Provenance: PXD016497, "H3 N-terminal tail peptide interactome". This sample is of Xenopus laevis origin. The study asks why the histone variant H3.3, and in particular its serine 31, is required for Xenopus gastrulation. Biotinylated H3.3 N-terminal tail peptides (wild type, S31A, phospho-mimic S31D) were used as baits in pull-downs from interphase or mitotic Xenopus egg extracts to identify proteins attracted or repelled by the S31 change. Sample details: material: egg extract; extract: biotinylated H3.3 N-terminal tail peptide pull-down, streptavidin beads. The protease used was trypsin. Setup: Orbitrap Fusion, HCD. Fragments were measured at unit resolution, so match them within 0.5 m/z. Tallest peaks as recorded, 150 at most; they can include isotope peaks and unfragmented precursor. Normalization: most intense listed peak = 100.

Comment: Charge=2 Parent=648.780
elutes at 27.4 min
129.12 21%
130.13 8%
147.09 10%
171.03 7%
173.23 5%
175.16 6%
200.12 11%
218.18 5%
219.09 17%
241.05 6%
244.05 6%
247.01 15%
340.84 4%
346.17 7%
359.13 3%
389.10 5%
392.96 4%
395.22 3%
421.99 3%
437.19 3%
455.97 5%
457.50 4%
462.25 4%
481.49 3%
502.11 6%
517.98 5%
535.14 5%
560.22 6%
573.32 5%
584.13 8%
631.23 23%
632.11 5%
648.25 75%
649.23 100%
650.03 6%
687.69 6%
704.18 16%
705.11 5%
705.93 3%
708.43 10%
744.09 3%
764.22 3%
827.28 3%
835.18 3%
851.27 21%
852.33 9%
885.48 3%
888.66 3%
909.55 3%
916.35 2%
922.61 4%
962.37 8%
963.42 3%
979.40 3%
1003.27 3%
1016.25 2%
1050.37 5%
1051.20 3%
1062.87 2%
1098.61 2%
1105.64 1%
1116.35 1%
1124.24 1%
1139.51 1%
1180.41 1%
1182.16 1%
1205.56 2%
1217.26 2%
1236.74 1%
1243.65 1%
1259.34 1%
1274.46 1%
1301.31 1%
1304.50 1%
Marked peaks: 147.09 y1; 218.18 y2; 346.17 y3; 704.18 y7; 851.27 y8; 979.40 y9; 1050.37 y10; 247.01 b2; 129.12 y1-H2O; 200.12 y2-H2O; 962.37 y9-NH3; 219.09 a2; 705.11 y7 13C; 852.33 y8 13C; 963.42 y9-NH3 13C; 1051.20 y10 13C
Rank 1: DMAQFGEGDQAK
Confidence: 99%
Calculated mass: 1295.5452 Da; Intensity explained: 29%; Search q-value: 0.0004; Taxon: Xenopus laevis; Neutral mass: 1295.545 Da